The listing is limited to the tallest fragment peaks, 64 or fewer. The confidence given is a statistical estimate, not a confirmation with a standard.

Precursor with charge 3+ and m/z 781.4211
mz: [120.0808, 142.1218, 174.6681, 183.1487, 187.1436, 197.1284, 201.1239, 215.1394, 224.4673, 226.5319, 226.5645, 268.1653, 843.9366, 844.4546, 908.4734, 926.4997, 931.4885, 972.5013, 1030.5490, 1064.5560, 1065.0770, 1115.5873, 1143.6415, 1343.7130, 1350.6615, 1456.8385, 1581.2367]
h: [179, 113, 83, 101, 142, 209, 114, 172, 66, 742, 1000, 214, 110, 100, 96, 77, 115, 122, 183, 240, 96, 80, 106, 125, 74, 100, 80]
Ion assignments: {"931.4885": "y7", "1030.5490": "y8 +V", "1143.6415": "y9 +I", "1343.7130": "y11 +EA", "843.9366": "y14++ +TEI", "972.5013": "y16++ +EQ", "1064.5560": "y18++ +AL", "215.1394": "b2 +IT", "197.1284": "b2-H2O", "268.1653": "b3-H2O", "187.1436": "a2"}
Potential peptides:
- ITALEQTEIEAIVQEIEREK | 90%
PTMs: none
Calculated mass: 2341.2377 Da
Error: +1.6 ppm
Share of listed intensity explained: 36%
Precursor neutral mass: 2341.241 Da
Residues whose order the peaks leave open: I1-T2, A3-L4, E5-Q6, T7-I9, E10-A11, Q14-K20

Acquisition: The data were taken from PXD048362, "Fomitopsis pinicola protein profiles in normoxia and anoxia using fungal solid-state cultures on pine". The sample was prepared from Fomitopsis pinicola. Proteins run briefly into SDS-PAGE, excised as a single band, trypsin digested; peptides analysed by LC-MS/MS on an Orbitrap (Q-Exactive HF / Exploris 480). The digestion used trypsin. Mass spectrometer used: Orbitrap Exploris 480.